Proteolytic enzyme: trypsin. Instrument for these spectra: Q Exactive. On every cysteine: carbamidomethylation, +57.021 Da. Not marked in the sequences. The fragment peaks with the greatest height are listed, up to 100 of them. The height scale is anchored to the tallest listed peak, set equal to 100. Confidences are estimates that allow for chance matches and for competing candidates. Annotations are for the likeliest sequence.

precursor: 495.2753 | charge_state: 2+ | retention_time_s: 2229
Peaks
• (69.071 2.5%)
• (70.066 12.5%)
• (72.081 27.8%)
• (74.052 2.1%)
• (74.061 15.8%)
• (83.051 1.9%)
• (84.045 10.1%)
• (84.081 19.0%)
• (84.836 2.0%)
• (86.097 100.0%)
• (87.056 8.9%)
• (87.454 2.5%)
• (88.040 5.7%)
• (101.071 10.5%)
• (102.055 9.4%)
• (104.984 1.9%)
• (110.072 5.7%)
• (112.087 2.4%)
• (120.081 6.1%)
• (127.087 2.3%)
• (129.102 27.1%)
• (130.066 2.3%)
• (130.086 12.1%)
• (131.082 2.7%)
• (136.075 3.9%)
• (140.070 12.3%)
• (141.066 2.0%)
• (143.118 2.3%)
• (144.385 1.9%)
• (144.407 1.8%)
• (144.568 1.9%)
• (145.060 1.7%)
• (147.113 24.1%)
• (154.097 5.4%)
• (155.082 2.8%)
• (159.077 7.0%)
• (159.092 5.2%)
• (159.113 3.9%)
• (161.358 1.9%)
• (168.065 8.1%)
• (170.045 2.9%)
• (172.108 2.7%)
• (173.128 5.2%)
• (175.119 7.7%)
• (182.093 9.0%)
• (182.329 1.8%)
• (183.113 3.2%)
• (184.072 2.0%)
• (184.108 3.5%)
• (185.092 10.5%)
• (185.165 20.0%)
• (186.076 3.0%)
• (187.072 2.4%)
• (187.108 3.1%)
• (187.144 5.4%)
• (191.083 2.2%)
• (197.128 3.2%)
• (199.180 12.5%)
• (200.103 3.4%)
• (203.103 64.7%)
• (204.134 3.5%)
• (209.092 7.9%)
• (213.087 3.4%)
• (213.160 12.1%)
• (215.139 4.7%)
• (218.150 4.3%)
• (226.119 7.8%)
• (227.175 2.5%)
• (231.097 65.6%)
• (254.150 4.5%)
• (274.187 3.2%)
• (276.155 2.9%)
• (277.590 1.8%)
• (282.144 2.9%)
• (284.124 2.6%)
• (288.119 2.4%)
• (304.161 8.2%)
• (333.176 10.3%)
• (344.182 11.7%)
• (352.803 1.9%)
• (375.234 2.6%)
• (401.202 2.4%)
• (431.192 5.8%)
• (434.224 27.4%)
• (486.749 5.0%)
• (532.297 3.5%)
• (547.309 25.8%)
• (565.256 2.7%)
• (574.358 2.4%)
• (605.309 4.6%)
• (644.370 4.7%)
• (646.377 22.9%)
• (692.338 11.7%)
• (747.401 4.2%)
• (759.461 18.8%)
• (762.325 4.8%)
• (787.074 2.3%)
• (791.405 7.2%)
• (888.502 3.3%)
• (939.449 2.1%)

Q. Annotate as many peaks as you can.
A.
  147.113 y1 +K
  276.155 y2 +E
  333.176 y3 +G
  434.224 y4 +T
  547.309 y5 +I
  646.377 y6 +V
  759.461 y7 +I
  888.502 y8 +E
  231.097 b2 +TE
  344.182 b3 +I
  129.102 y1-H2O
  130.086 y1-NH3
  213.087 b2-H2O
  74.061 a1
  203.103 a2
  131.082 TG-CO internal
  141.066 TG-H2O internal
  159.077 TG internal
  185.165 IV-CO internal
  187.072 GE internal
  187.144 IT-CO internal
  197.128 IT-H2O internal
  213.160 IV internal
  215.139 IT internal
  288.119 TGE internal
  401.202 ITGE internal
  72.081 immonium V
  84.045 immonium E-H2O
  84.081 immonium K-NH3
  86.097 immonium L/I
  102.055 immonium E

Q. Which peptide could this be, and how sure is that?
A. TEIVITGEK
Estimated probability: 90%

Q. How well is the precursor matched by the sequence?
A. m/z (calc) = 495.2793; error = -8.1 ppm.